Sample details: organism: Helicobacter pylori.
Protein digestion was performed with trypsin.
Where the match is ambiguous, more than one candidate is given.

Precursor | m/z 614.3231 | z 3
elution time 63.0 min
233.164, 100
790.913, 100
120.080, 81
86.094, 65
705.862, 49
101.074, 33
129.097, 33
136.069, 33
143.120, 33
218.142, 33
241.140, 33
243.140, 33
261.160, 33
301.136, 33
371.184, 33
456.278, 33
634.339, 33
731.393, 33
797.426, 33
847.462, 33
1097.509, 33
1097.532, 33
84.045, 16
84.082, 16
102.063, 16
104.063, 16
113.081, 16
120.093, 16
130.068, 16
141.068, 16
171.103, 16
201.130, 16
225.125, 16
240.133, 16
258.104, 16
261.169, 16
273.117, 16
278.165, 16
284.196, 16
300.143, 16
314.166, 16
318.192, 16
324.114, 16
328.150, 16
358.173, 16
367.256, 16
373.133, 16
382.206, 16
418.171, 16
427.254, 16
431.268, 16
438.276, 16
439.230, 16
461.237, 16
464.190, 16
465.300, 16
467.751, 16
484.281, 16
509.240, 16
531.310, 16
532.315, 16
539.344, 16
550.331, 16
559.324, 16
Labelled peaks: {"634.34": "y6", "1097.53": "y9 +YHY", "705.86": "y12++ +EAI", "790.91": "y14++ +GL", "847.46": "y15++ +L", "261.16": "b2 +FL", "431.27": "b4 +GL", "233.16": "a2", "427.25": "internal LEAI", "84.05": "imm. E-H2O", "84.08": "imm. K-NH3", "86.09": "imm. L/I", "120.08": "imm. F"}
Candidate peptides:
#1 FLGLEAIYHYESLSAK (90%)
Modifications: none
Molecular formula: C87H129N19O25
Precursor error: +3.7 ppm
Explained intensity: 36%
Bond coverage: 5 of 15
Neutral mass: 1839.947 Da
Stretches of unproven order: G3-L4, E5-I7, Y8-Y10, E11-K16